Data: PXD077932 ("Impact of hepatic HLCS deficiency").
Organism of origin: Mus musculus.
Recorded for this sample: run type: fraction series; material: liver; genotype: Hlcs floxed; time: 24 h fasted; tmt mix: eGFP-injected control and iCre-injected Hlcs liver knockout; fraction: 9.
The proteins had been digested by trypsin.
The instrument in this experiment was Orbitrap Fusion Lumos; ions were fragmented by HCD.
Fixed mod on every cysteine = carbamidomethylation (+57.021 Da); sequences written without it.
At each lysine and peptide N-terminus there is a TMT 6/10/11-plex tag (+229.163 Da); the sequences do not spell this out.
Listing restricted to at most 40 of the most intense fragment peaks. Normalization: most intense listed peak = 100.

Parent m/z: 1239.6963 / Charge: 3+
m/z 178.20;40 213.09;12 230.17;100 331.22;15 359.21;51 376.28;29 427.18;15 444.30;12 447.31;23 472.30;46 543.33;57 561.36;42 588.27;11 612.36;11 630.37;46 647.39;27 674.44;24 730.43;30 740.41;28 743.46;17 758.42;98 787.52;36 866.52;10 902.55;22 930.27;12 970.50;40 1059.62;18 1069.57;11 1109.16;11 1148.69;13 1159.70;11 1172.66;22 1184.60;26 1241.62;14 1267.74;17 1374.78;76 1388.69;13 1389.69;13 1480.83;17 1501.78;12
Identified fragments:
  376.28 y1
  447.31 y2
  561.36 y3
  674.44 y4
  787.52 y5
  902.55 y6
  1148.69 y8
  1374.78 y10
  866.52 y11^2
  359.21 b1
  472.30 b2
  543.33 b3
  630.37 b4
  758.42 b5
  970.50 b7
  1069.57 b8
  1184.60 b9
  1241.62 b10
  1388.69 b11
  1501.78 b12
  612.36 b4-18
  740.41 b5-18
  331.22 a1
  444.30 a2
  730.43 a5
  213.09 int(PD)
  427.18 int(PDVD)
  588.27 int(PEFVD)
  230.17 whole tag
  1389.69 b11+i
Candidate peptides:
1) ELASQPDVDGFLVGGASLKPEFVDIINAK (prob. 99%)
Modifications: only the fixed ones
Calculated mass: 3716.0645 Da
Mass error: +0.7 ppm
Bond coverage: 20 of 28
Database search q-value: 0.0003
Taxon: Mus musculus
Observed mass: 3716.067 Da